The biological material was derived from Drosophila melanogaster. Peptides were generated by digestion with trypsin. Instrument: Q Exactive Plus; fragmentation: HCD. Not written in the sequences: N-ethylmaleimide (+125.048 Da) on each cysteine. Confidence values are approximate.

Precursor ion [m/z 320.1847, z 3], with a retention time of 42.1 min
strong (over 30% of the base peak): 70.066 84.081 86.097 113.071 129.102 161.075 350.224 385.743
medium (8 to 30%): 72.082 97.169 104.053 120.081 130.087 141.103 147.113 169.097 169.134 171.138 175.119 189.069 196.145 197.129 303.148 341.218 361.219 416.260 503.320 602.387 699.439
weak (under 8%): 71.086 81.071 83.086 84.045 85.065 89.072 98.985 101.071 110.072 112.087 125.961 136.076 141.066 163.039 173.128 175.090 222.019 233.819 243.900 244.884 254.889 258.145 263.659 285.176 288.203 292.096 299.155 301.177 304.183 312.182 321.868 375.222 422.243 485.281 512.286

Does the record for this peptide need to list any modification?
No modifications to list.

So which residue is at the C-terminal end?
Lysine, K.

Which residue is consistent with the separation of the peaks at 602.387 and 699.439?
The difference is 97.052, which corresponds to proline (P), residue mass 97.053.

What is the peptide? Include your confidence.
GMAPVKVEK, confident

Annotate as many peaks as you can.
70.066 (imm P), 72.082 (imm V), 84.045 (imm E-H2O), 84.081 (imm K-NH3), 104.053 (imm M), 129.102 (y1-H2O), 130.087 (y1-NH3), 147.113 (y1), 161.075 (a2), 189.069 (b2), 233.819 (y6 3+), 258.145 (y2-H2O), 301.177 (y8 3+), 341.218 (y6-H2O 2+), 350.224 (y6 2+), 375.222 (y3), 385.743 (y7 2+), 503.320 (y4), 602.387 (y5), 699.439 (y6)